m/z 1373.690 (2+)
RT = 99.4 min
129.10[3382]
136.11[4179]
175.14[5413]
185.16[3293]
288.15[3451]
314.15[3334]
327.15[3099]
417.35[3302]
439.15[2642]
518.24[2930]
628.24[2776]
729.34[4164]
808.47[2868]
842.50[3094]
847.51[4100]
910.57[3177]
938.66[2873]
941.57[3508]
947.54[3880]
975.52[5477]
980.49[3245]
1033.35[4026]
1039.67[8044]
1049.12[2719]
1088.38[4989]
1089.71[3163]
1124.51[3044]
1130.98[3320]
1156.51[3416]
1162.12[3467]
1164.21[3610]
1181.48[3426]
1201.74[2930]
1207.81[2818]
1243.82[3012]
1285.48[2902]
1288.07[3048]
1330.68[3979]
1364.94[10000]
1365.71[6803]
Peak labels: y1 175.14; y2 288.15; y3 417.35; y4 518.24; y7 847.51; y8 975.52; y10 1201.74; y11 1330.68; y18++ 1130.98; b7 729.34; b8 842.50; b10 1156.51; b11 1285.48; parent-H2O++ 1364.94
Likeliest peptide: ATAQNKDLQWEMELLQSELTELR, firm, 99%
Modifications: none
Elemental formula: C118H192N32O41S
Calculated mass: 2745.3643 Da
Bonds covered: 13 of 22
Observed mass: 2745.365 Da

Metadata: Species sampled: Mus musculus. Sample details: strain: TX1072 female embryonic stem cell line or derived clone; material: embryonic stem cell nuclear extract; extract: anti-FLAG immunoprecipitation, on-bead digest. The protease used was trypsin. Spectra were acquired by HCD fragmentation; the instrument was Orbitrap Fusion. MS2 resolution: low (0.5 m/z tolerance).